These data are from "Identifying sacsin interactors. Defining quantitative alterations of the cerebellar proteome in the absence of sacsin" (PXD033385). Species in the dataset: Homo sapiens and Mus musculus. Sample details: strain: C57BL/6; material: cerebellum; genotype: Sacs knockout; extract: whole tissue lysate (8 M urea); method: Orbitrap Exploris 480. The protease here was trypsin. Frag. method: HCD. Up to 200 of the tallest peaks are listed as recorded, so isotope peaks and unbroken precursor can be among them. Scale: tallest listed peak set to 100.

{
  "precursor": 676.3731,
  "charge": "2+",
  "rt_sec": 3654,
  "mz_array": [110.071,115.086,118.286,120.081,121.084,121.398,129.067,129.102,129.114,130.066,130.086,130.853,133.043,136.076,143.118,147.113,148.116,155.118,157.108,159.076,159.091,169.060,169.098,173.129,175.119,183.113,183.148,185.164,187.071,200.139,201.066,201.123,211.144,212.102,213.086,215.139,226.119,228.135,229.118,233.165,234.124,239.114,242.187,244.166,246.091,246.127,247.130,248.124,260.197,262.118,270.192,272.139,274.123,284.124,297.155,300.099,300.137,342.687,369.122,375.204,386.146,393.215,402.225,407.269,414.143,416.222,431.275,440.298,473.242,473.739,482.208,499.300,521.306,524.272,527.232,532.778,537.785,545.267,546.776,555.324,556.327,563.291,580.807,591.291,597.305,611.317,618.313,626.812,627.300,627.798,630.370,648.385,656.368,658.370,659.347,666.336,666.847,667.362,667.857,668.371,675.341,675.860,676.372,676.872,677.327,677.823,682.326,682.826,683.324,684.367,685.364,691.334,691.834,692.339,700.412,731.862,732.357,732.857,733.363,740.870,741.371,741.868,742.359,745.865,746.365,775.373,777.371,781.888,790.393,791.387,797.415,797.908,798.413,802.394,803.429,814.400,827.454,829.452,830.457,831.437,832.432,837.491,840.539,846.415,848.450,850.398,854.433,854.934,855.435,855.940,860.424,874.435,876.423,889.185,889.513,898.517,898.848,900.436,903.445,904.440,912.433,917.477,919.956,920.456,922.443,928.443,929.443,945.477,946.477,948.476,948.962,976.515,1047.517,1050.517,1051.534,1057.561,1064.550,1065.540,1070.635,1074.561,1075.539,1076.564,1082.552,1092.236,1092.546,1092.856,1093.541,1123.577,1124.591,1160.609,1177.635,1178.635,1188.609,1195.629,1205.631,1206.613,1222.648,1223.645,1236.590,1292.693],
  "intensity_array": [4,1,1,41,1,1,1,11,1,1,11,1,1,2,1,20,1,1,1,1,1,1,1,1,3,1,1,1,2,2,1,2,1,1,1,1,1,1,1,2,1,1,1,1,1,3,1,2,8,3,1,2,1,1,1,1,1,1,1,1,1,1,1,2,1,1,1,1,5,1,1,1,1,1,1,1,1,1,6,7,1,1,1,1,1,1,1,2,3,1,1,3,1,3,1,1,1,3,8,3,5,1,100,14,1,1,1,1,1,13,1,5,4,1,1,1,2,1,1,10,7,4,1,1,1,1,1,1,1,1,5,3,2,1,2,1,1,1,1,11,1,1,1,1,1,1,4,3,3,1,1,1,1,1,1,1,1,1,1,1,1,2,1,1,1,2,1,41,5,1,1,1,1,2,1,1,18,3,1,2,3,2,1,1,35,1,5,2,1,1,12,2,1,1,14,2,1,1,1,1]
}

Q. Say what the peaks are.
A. y1 at 147.113, y2 at 260.197, y3 at 407.269, y4 at 521.306, y6 at 797.415, y9 at 1082.552, y10 at 1195.629, b2 at 270.192, b4 at 440.298, b5 at 555.324, b6 at 684.367, b6++ at 342.687, b7 at 831.437, b7++ at 416.222, b8 at 945.477, b8++ at 473.242, b9 at 1092.546, b9++ at 546.776, b10 at 1205.631, y1-H2O at 129.102, y1-NH3 at 130.086, y2-H2O at 242.187, y9-H2O at 1064.550, y9-H2O++ at 532.778, b8-NH3 at 928.443, b10-NH3 at 1188.609, a1 at 129.114, a6 at 656.368, a8 at 917.477, a10 at 1177.635, prec-H2O++ at 667.362, prec-NH3++ at 667.857, prec++ at 676.372, internal LD-CO at 201.123, internal LD at 229.118, internal FN-CO at 234.124, internal FN at 262.118, internal NFI at 375.204, F immonium at 120.081, F immonium M+1 at 121.084, y1 M+1 at 148.116, b8++ M+1 at 473.739, b5 M+1 at 556.327, prec++ M+1 at 676.872, y6 M+1 at 798.413, b8-NH3 M+1 at 929.443, b8 M+1 at 946.477, b9 M+1 at 1093.541, a10 M+1 at 1178.635

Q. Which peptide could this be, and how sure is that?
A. RLGLDEFNFIK
Confidence in the match: 99%

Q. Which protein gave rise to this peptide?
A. Protein kinase C epsilon type (PRKCE, Q02156, Homo sapiens), residues 402 to 412 (other genes whose proteins hold it: 1).

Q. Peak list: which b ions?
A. b2, b4, b5, b6, b7, b8, b9 and b10.

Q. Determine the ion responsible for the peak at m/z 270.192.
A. Identity of m/z 270.192: b2 - the first 2 residues (RL), charge 1+.